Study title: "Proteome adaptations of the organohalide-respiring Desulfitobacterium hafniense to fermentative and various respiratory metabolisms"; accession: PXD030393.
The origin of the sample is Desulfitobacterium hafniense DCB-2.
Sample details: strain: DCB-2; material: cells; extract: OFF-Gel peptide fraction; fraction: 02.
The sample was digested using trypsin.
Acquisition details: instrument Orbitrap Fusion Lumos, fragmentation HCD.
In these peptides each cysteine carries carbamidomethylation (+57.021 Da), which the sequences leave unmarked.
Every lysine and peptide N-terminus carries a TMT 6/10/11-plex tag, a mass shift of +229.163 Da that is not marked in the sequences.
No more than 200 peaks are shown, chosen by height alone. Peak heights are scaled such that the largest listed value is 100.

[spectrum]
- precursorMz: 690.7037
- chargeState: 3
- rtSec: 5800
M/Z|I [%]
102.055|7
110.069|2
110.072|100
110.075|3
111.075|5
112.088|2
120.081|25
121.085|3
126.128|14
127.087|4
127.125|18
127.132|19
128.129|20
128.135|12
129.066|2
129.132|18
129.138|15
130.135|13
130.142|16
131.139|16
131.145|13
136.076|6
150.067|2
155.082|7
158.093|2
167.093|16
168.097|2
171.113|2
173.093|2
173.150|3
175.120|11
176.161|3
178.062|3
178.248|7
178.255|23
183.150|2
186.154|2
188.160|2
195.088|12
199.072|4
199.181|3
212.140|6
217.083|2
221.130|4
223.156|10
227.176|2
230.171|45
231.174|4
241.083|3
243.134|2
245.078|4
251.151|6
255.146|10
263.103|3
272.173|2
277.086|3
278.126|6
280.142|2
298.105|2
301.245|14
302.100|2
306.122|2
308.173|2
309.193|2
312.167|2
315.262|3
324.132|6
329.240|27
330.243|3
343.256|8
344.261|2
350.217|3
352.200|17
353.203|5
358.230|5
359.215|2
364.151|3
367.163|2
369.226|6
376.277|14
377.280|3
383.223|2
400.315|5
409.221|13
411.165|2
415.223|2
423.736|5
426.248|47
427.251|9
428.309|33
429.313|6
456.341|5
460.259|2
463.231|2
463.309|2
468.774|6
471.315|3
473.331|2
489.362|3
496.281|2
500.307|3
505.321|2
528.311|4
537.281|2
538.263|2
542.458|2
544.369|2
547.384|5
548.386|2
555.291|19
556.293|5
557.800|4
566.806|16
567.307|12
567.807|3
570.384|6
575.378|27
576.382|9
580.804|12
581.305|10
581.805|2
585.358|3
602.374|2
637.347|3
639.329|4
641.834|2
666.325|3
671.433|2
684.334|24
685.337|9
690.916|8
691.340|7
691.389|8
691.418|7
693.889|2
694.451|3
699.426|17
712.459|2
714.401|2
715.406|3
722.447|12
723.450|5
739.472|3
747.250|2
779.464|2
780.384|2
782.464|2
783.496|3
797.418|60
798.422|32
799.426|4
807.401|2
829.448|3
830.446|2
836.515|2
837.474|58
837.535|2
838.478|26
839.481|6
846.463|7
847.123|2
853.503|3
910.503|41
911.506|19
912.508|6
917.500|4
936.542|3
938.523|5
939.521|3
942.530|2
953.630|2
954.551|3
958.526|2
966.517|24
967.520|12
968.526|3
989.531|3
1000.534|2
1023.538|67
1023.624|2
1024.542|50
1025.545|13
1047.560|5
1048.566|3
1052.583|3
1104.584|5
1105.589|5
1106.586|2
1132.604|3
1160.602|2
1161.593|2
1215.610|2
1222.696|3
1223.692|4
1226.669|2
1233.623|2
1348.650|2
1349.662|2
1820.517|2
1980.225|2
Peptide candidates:
- VVFFDEGHIIEEGPPR - confident, 99%
Modifications: only the fixed ones
Elemental formula: C93[13C]4H145N22[15N]O27
Precursor mass error: +5.2 ppm
Explained intensity: 78%
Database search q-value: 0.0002
Source protein: Ectoine/hydroxyectoine ABC transporter, ATP-binding protein (Dhaf_0749, B8FW27)
Location: 246-261
Protein's organism: Desulfitobacterium hafniense
Order taken from the database: none
Explained peaks: 102.055 [E immonium]; 110.072 [H immonium]; 111.075 [H immonium+i]; 112.088 [R-17 immonium]; 120.081 [F immonium]; 121.085 [F immonium+i]; 126.128 [reporter]; 127.087 [internal GP-28]; 127.125 [reporter]; 127.132 [reporter]; 128.129 [reporter]; 128.135 [reporter]; 129.132 [reporter]; 129.138 [reporter]; 130.135 [reporter]; 130.142 [reporter]; 131.139 [reporter]; 131.145 [reporter]; 155.082 [internal GP]; 158.093 [y1-17]; 167.093 [internal GH-28]; 168.097 [internal GH-28+i]; 175.120 [y1]; 195.088 [internal GH]; 199.181 [internal II-28]; 217.083 [internal DE-28]; 223.156 [internal HI-28]; 227.176 [internal II]; 230.171 [whole tag]; 231.174 [whole tag+i]; 243.134 [internal IE]; 245.078 [internal DE]; 251.151 [internal HI]; 255.146 [y2-17]; 263.103 [internal FD]; 272.173 [y2]; 301.245 [a1]; 302.100 [internal DEG]; 306.122 [internal EGH-18]; 308.173 [internal GHI]; 324.132 [internal EGH]; 329.240 [b1]; 330.243 [b1+i]; 352.200 [y3-17]; 353.203 [y3-17+i]; 369.226 [y3]; 400.315 [a2]; 409.221 [y4-17]; 426.248 [y4]; 427.251 [y4+i]; 428.309 [b2]; 429.313 [b2+i]; 537.281 [y5-18]; 538.263 [y5-17]; 547.384 [a3]; 548.386 [a3+i]; 555.291 [y5]; 556.293 [y5+i]; 575.378 [b3]; 576.382 [b3+i]; 580.804 [b8(2+)]; 581.305 [b8(2+)+i]; 581.805 [b8(2+)+2i]; 637.347 [b9(2+)]; 666.325 [y6-18]; 684.334 [y6]; 685.337 [y6+i]; 693.889 [b10(2+)]; 694.451 [a4]; 722.447 [b4]; 723.450 [b4+i]; 780.384 [y7-17]; 797.418 [y7]; 798.422 [y7+i]; 799.426 [y7+2i]; 837.474 [b5]; 838.478 [b5+i]; 839.481 [b5+2i]; 910.503 [y8]; 911.506 [y8+i]; 912.508 [y8+2i]; 938.523 [a6]; 939.521 [a6+i]; 966.517 [b6]; 967.520 [b6+i]; 968.526 [b6+2i]; 1023.538 [b7]; 1024.542 [b7+i]; 1025.545 [b7+2i]; 1047.560 [y9]; 1048.566 [y9+i]; 1104.584 [y10]; 1105.589 [y10+i]; 1106.586 [y10+2i]; 1132.604 [a8]; 1160.602 [b8]; 1215.610 [y11-18]; 1233.623 [y11]; 1348.650 [y12]; 1349.662 [y12+i]